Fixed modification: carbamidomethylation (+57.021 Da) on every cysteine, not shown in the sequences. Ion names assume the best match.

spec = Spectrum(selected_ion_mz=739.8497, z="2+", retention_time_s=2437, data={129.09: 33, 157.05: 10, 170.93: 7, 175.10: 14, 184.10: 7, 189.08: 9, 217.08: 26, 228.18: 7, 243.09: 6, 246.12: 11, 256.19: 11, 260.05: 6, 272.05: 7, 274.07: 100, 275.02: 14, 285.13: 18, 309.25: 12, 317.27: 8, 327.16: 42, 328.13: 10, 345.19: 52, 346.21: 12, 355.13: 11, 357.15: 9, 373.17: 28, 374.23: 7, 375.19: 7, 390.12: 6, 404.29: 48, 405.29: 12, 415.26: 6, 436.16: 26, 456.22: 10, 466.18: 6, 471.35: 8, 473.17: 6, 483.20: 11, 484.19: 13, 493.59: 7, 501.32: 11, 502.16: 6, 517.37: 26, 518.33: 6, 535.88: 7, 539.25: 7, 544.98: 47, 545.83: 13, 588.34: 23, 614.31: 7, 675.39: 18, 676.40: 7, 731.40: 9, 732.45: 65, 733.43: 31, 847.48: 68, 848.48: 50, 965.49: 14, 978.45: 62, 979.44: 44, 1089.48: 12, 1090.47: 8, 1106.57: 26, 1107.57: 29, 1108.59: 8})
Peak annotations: 157.05 y1-18, 175.10 y1, 189.08 a2, 217.08 b2, 228.18 y2-18, 246.12 y2 or a3, 256.19 b3-18, 274.07 b3, 317.27 y3, 345.19 a4, 355.13 b4-18, 373.17 b4, 374.23 b4 M+1, 404.29 y4, 405.29 y4 M+1, 415.26 y9-18(2+), 473.17 a5, 483.20 b5-18, 484.19 b5-17, 501.32 b5, 517.37 y5, 518.33 y5 M+1, 588.34 y6, 614.31 b6-18, 675.39 y7, 676.40 y7 M+1, 732.45 y8, 733.43 y8 M+1, 847.48 y9, 978.45 y10, 979.44 y10 M+1, 1089.48 y11-17, 1090.47 y11-17 M+1, 1106.57 y11
Matches:
- TDGVQMDGSAISAAR: 99%
Monoisotopic mass: 1477.6831 Da
Precursor mass error: +1.2 ppm
Intensity explained: 65%
Cleavages seen: 12 of 14
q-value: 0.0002
Source protein: DNA topoisomerase 1 (topA, A0ABU5LTK6)
Observed mass: 1477.685 Da

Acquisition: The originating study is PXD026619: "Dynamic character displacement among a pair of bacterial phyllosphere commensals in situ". The study covers Rhizobium sp. Leaf68 and Sphingomonas sp. Leaf257. The digestion used trypsin. Instrument: Orbitrap Fusion (fragmentation by HCD). Low-resolution MS/MS; allow 0.5 m/z on fragment masses.